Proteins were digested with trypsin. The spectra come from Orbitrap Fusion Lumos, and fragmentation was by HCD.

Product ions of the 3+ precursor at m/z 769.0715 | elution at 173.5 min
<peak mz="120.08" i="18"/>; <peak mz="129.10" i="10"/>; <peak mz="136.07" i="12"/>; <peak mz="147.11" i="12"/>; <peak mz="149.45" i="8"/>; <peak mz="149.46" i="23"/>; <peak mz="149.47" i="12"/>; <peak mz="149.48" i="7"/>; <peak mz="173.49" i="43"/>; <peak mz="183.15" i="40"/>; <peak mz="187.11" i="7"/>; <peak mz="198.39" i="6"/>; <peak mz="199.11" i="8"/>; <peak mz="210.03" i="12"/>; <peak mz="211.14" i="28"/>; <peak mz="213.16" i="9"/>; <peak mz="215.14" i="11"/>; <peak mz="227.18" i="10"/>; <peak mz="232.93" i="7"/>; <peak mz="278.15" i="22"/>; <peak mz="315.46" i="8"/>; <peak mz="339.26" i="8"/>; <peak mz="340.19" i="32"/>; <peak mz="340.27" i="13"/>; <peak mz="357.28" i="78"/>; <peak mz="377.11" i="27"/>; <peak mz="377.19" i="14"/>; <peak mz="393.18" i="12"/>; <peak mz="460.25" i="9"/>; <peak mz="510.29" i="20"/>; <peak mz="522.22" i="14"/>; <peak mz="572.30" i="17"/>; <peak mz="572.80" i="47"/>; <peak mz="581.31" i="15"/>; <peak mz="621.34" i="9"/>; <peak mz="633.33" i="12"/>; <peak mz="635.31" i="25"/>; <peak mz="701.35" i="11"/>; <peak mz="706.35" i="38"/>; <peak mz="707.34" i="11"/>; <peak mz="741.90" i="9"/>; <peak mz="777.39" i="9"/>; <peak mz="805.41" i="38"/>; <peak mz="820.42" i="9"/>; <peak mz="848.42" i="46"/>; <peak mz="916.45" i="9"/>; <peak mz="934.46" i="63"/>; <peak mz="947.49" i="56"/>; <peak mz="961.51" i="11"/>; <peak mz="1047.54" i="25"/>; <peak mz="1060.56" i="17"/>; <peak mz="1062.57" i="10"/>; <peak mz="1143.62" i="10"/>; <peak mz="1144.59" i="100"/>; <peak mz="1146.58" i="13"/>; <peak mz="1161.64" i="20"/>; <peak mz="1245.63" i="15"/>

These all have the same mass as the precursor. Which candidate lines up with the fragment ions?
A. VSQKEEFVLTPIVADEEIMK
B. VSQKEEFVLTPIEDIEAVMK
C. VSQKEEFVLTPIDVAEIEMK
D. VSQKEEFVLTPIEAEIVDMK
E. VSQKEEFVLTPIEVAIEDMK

VSQKEEFVLTPIEVAIEDMK, labeled E. Totals of matched b and y ions: 15 for A, 16 for B, 15 for C, 17 for D and 19 for E.

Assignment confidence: very high
Labelled peaks: 147.11 -> y1+ | 278.15 -> y2+ | 393.18 -> y3+ | 522.22 -> y4+ | 635.31 -> y5+ | 706.35 -> y6+ | 805.41 -> y7+ | 934.46 -> y8+ | 1047.54 -> y9+ | 1144.59 -> y10+ | 572.80 -> y10++ | 1245.63 -> y11+ | 187.11 -> b2+ | 572.30 -> b5+ | 701.35 -> b6+ | 848.42 -> b7+ | 947.49 -> b8+ | 1060.56 -> b9+ | 581.31 -> b10++ | 129.10 -> y1-H2O+ | 916.45 -> y8-H2O+ | 1143.62 -> b10-H2O+ | 741.90 -> b13-H2O++ | 820.42 -> a7+ | 183.15 -> internal PI-CO | 199.11 -> internal TP | 211.14 -> internal PI | 213.16 -> internal VL | 215.14 -> internal LT | 340.19 -> internal PIE | 510.29 -> internal PIEVA | 120.08 -> imm. F